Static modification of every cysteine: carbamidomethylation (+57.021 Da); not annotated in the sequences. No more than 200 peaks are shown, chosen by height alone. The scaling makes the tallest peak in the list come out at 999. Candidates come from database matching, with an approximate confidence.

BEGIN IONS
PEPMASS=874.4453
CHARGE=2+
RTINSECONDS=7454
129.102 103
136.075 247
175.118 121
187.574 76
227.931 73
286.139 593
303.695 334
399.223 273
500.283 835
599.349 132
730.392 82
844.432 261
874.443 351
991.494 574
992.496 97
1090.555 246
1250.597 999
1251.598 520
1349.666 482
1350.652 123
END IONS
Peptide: GDLLVCVFNMVPVER
Confidence: high, 99%
Mods: only the fixed ones
Formula: C77H126N20O22S2
Monoisotopic mass: 1746.8797 Da
Precursor error: -2.1 ppm
Intensity explained: 85%
Protein: 1,4-alpha-glucan branching enzyme GlgB (glgB, Q8DT52)
Residues: 545-559
Precursor neutral mass: 1746.876 Da
Order not fixed by the main ion series: G1-L3, P12-E14
Peaks accounted for: y1 = 175.118 | b3 = 286.139 | b4 = 399.223 | y4 = 500.283 | y5 = 599.349 | y6 = 730.392 | y7 = 844.432 | precursor++ = 874.443 | y8 = 991.494 | y8 isotope = 992.496 | y9 = 1090.555 | y10 = 1250.597 | y10 isotope = 1251.598 | y11 = 1349.666

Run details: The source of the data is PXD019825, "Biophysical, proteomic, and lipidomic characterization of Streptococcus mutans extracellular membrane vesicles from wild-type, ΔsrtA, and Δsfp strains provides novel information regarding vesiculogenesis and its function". organism=Streptococcus mutans serotype C. The sample: material: cytoplasmic membrane; medium: Terleckyj defined medium; genotype: srtA deletion. Digestion protease: trypsin. Measured on Q Exactive HF.